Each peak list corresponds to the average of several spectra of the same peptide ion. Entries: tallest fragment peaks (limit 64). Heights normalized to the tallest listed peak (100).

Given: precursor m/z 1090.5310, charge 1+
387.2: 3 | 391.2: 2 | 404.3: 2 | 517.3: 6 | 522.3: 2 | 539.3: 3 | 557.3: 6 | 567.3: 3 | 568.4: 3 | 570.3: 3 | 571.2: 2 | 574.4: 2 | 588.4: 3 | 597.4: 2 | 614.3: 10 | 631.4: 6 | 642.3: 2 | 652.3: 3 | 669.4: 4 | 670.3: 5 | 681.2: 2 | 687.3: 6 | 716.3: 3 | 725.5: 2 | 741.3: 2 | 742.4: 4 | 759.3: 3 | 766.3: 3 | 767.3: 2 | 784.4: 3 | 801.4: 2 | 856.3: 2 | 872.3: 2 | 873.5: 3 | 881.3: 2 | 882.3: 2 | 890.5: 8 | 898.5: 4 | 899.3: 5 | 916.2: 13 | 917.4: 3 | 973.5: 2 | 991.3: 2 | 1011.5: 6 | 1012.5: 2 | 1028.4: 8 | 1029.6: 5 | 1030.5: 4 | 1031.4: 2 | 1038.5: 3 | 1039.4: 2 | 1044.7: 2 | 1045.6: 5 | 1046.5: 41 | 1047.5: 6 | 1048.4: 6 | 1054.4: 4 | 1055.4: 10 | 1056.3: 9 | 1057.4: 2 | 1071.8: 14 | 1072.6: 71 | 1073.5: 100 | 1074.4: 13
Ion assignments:
916.2	b8
614.3	y5-NH3
1072.6	p-H2O
1073.5	p-NH3
Top candidate: VTMQNLNDR (very high, 99%)
Mods: none; Chemical formula: C43H75N15O16S; Calculated mass: 1089.5237 Da; Intensity explained: 41%; Stretches of unproven order: V1-D8

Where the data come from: Source species: Rattus norvegicus. Precursor fragmentation: CID. Fragment masses are of low resolution, good to about 0.5 m/z.